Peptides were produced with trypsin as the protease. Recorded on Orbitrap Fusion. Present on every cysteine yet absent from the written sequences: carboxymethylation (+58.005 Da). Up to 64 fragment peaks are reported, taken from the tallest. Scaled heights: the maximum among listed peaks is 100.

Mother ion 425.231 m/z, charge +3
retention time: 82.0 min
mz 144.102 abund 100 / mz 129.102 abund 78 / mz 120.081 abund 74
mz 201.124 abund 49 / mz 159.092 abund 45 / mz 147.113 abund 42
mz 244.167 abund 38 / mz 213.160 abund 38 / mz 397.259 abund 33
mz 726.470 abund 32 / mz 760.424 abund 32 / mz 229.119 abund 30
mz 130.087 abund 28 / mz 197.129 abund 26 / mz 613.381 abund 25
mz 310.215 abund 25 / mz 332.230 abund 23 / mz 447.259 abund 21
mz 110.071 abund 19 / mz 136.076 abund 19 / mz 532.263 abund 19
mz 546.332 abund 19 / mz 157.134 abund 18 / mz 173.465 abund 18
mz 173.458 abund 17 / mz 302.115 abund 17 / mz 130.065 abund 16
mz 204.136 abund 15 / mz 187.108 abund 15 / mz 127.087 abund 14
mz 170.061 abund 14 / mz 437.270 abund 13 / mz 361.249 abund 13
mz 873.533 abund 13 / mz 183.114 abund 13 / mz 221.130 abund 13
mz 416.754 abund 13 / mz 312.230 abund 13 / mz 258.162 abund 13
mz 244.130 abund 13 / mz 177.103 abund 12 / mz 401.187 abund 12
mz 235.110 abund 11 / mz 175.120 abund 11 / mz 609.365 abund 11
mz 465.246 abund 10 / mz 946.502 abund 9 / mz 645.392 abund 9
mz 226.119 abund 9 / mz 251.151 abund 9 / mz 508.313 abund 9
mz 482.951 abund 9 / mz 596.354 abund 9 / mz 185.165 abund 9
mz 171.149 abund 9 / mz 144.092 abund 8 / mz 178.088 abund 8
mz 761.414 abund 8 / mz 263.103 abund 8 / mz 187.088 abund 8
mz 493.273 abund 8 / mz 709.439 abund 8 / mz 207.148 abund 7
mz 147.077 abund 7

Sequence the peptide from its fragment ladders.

Precursor m/z = 425.231, charge = 3+, neutral mass = 1272.671 Da.

In the y series, reading runs from the C-terminus and begins at water plus a proton (19.018):
y1 147.113: +128.095 = K
y2 204.136: +57.023 = G
y3 332.230: +128.094 = K
y4 447.259: +115.029 = D
y5 546.332: +99.073 = V
y6 645.392: +99.060 = V
y7 760.424: +115.032 = D
y8 946.502: +186.078 = W
From the end of the y ladder to the whole peptide (MH+): 327.18 = residues not identified by this step

Result: {327.18}WDVVDKGK, incomplete where a mass is shown.

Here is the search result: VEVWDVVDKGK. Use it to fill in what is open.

Gap 327.18 -> VEV (327.179)
The whole peptide comes to 1272.671 Da, against 1272.671 measured.

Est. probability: 0.99
Explained peaks: y1-H2O 129.102; y1-NH3 130.087; y1 147.113; immonium W 159.092; y2-NH3 187.108; a2 201.124; y2 204.136; b2 229.119; y3 332.230; y4 447.259; y8-NH3^2 465.246; y5 546.332; y6 645.392; y7 760.424; y8 946.502